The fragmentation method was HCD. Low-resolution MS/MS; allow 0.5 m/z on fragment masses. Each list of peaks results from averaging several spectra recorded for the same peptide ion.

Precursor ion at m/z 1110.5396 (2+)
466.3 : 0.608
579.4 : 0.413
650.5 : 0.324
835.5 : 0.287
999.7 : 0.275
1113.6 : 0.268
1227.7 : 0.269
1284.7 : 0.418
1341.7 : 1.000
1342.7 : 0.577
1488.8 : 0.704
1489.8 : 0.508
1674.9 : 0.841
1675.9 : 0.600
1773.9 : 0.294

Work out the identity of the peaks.
466.3 (y4); 579.4 (y5 +L); 650.5 (y6 +A); 835.5 (y8 +NA); 1113.6 (y10 +DY); 1227.7 (y11 +N); 1284.7 (y12 +G); 1341.7 (y13 +G); 1488.8 (y14 +F); 1674.9 (y16 +GE); 1773.9 (y17 +V); 1342.7 (y13+i); 1489.8 (y14+i); 1675.9 (y16+i)

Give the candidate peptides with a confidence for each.
#1 SLFVVGEFGGNDYNAALFSGR (99%)

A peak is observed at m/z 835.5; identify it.
The peak at m/z 835.5 is assigned to y8, which represents the last 8 residues (NAALFSGR), charge 1+.

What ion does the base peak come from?
The peak at m/z 1341.7 is assigned to y13, which represents the last 13 residues (GGNDYNAALFSGR), charge 1+.

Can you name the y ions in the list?
y4, y5, y6, y8, y10, y11, y12, y13, y14, y16 and y17.